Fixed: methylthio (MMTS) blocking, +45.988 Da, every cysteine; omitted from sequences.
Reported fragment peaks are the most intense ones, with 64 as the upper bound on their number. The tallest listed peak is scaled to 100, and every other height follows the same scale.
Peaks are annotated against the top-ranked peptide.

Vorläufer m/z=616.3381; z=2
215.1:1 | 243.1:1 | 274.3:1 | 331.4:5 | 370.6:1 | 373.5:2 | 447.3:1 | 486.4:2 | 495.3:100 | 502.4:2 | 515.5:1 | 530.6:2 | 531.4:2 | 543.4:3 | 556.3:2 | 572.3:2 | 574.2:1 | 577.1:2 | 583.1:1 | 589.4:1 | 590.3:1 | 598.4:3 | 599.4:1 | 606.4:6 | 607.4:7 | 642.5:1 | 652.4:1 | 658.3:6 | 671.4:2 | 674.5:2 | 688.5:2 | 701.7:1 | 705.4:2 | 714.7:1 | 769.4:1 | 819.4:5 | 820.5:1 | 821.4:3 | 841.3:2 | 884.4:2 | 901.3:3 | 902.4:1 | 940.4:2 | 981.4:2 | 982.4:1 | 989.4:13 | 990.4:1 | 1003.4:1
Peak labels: 543.4 is y(5)+; 658.3 is y(6)+ +D; 821.4 is y(7)+ +Y; 989.4 is y(9)+ +PA; 495.3 is y(9)++; 671.4 is b(6)-H2O+; 841.3 is b(8)-H2O+; 940.4 is b(9)-H2O+; 607.4 is prec-H2O++; 990.4 is y(9)+ isotope
Best match: EIPAYDGLVVR
Confidence: 90%
Elemental formula: C56H90N14O17; Calculated mass: 1230.6608 Da; Precursor error: +0.7 ppm; Intensity explained: 67%; Backbone bonds with an ion: 4 of 10; Measured neutral mass: 1230.662 Da; Order taken from the database: E1-I2, P3-A4, G7-R11

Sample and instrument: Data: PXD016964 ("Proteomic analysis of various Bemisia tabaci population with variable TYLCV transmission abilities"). Sample from Bemisia tabaci. Experimental condition: material: whole adult insects; medium: cotton seedlings. Cleaved with trypsin. Acquisition instrument: LTQ Orbitrap Velos. Fragment tolerance: 0.5 m/z.